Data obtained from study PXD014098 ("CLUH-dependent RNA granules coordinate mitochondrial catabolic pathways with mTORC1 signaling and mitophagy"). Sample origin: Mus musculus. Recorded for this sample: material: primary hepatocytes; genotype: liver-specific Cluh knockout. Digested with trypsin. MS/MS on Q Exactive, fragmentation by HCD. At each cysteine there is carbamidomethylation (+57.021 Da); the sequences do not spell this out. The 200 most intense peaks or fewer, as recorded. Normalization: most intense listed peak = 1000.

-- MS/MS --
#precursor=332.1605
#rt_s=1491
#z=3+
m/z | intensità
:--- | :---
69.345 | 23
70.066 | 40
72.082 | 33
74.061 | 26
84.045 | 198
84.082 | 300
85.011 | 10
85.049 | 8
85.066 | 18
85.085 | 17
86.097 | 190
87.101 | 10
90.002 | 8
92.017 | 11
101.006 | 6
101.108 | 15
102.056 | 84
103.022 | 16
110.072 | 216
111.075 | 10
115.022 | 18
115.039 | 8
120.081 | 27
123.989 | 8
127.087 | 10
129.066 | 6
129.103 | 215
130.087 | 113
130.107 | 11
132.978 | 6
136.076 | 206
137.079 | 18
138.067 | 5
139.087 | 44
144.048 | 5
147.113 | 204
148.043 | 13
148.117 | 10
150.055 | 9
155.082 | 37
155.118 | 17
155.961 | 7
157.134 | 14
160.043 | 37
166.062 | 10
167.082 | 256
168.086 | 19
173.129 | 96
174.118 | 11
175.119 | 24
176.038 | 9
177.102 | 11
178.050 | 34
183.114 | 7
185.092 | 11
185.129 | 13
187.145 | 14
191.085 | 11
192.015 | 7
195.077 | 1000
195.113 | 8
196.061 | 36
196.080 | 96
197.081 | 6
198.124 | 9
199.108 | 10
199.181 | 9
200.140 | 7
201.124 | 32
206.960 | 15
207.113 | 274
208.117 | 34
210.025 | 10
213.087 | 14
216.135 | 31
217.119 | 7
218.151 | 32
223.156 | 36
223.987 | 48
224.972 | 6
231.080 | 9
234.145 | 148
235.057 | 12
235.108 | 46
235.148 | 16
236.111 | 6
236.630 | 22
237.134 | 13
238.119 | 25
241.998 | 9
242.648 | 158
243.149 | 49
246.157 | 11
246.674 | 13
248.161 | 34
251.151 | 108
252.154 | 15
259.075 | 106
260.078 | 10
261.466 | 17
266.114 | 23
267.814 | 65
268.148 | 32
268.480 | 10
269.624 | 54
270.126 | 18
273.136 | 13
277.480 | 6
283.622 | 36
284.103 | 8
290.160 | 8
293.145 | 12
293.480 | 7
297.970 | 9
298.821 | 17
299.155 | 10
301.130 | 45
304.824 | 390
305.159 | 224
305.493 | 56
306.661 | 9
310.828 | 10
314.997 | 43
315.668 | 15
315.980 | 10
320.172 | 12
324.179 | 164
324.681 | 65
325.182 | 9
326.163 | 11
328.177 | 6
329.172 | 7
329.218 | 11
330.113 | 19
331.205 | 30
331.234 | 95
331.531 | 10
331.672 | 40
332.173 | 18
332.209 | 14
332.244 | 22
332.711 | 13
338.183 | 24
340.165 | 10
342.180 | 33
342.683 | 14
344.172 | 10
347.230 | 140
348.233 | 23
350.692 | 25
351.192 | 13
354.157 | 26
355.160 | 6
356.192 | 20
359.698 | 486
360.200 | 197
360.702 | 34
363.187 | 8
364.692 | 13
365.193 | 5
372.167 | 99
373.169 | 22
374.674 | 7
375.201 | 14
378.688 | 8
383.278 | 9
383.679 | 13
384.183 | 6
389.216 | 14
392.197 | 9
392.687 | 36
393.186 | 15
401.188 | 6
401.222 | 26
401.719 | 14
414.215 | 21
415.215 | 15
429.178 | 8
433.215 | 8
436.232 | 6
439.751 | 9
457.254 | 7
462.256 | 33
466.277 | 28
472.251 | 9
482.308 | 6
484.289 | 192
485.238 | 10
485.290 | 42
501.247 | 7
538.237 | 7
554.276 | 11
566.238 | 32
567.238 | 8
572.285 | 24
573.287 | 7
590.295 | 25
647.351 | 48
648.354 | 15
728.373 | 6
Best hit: EM[Oxidation]AYHLSK
Confidence: secure
Mods: oxidation on M2
Molecular formula: C43H67N11O14S
Calculated mass: 993.4590 Da
Share of listed intensity explained: 45%
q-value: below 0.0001
Protein: 11-beta-hydroxysteroid dehydrogenase 1 (Hsd11b1, P50172)
Taxon: Mus musculus
Neutral mass: 993.460 Da
Fragment annotation: y(1) +K = 147.113, y(1)^2 = 74.061, y(2) +S = 234.145, y(3) +L = 347.230, y(3)^2 = 174.118, y(4) +H = 484.289, y(4)^2 = 242.648, y(5) +Y = 647.351, y(5)^2 = 324.179, y(6)^2 +A = 359.698, y(7)^2 +M[Oxidation] = 433.215, y(1)-18 = 129.103, y(1)-17 = 130.087, y(2)-18 = 216.135, y(2)-17 = 217.119, y(3)-18 = 329.218, y(4)-18 = 466.277, y(5)-17^2 = 315.668, y(6)-18^2 = 350.692, b(2)-64 = 213.087, b(2)-18 = 259.075, b(3)-18 = 330.113, b(6)-18^2 = 372.167, a(1) = 102.056, parent-64^3 = 310.828, internal HLS-18 = 320.172, internal HLS = 338.183, internal YHL = 414.215, internal YHLS = 501.247, Imm-E-18 = 84.045, Imm-K-17 = 84.082, Imm-L/I = 86.097, Imm-K = 101.108, Imm-H = 110.072, Imm-Y = 136.076, Imm-E-18 M+1 = 85.049, Imm-L/I M+1 = 87.101, Imm-H M+1 = 111.075, y(1)-18 M+1 = 130.107, Imm-Y M+1 = 137.079, y(1) M+1 = 148.117, y(2) M+1 = 235.148, y(4)^2 M+1 = 243.149, b(2)-18 M+1 = 260.078, y(5)^2 M+1 = 324.681, y(5)^2 M+2 = 325.182, y(3) M+1 = 348.233, y(6)-18^2 M+1 = 351.192, y(6)^2 M+1 = 360.200, y(6)^2 M+2 = 360.702, y(4) M+1 = 485.290, y(5) M+1 = 648.354